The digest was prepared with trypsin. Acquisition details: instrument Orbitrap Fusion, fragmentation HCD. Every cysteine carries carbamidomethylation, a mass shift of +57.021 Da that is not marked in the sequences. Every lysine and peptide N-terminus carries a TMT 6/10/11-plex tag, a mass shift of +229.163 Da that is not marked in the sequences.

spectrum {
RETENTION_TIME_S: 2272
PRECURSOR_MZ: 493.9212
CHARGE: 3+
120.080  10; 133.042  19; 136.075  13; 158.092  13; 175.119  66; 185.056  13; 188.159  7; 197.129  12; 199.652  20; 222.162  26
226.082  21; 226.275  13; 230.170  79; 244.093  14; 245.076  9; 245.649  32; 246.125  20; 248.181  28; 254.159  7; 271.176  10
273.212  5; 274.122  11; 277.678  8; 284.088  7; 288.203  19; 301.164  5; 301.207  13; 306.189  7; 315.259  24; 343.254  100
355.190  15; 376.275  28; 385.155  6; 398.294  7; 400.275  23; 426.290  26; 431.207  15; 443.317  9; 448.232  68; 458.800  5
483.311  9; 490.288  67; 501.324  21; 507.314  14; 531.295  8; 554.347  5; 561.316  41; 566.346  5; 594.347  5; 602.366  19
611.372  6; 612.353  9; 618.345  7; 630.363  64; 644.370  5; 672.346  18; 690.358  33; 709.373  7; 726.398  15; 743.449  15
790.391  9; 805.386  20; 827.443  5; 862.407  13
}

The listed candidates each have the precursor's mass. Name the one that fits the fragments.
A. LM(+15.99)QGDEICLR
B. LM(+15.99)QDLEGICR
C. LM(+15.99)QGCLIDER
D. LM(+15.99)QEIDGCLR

The answer is A. Matching the b and y ions to the spectrum gives 11 for A, 6 for B, 6 for C and 7 for D.

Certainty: very high
Matched peaks:
133.042	imm. C(cam)
158.092	y1-NH3
175.119	y1
230.170	tag ion
245.076	internal DE
246.125	internal IC-CO
271.176	y2-NH3
274.122	internal IC
288.203	y2
315.259	a1
343.254	b1
426.290	b2-CH4SO
431.207	y3-NH3
448.232	y3
490.288	b2
554.347	b3-CH4SO
561.316	y4
611.372	b4-CH4SO
618.345	b3
672.346	y5-H2O
690.358	y5
726.398	b5-CH4SO
790.391	b5
805.386	y6
862.407	y7